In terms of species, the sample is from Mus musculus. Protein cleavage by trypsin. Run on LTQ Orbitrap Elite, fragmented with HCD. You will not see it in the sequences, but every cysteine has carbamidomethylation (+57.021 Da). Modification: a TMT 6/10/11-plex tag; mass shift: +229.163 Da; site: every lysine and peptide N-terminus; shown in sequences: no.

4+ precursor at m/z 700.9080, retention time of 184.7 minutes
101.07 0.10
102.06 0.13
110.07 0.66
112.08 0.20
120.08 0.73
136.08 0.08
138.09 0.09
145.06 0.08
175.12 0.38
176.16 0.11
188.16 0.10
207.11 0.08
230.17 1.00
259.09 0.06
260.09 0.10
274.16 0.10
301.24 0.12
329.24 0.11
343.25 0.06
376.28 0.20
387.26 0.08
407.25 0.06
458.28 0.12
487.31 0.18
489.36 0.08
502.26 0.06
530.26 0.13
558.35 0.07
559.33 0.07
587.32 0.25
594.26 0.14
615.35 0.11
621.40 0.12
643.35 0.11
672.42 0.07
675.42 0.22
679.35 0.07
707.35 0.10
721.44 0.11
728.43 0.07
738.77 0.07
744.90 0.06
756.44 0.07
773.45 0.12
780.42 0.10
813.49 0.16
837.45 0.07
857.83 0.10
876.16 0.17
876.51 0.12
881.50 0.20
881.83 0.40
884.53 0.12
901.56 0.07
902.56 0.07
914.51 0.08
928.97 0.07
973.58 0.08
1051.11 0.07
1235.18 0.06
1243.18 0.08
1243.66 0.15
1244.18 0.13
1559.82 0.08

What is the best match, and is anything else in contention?
VEELLAKAEQEEAEKLQR
Confidence in the match: 0.99

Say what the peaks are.
101.07: imm(Q); 102.06: imm(E); 175.12: y(1)+; 230.17: tag ion; 301.24: a(1)+; 329.24: b(1)+; 387.26: y(4)++; 458.28: b(2)+; 487.31: y(6)++; 558.35: internal KAE; 559.33: a(3)+; 587.32: b(3)+; 621.40: b(7)++; 721.44: b(9)++; 738.77: y(15)+++; 744.90: y(10)++; 780.42: y(11)++; 813.49: b(5)+; 876.16: b(17)+++; 884.53: b(6)+; 902.56: y(5)+; 914.51: b(12)++; 973.58: y(6)+; 1051.11: y(14)++; 1559.82: y(11)+

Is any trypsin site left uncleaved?
Count: 2. Location: after K7 and K15.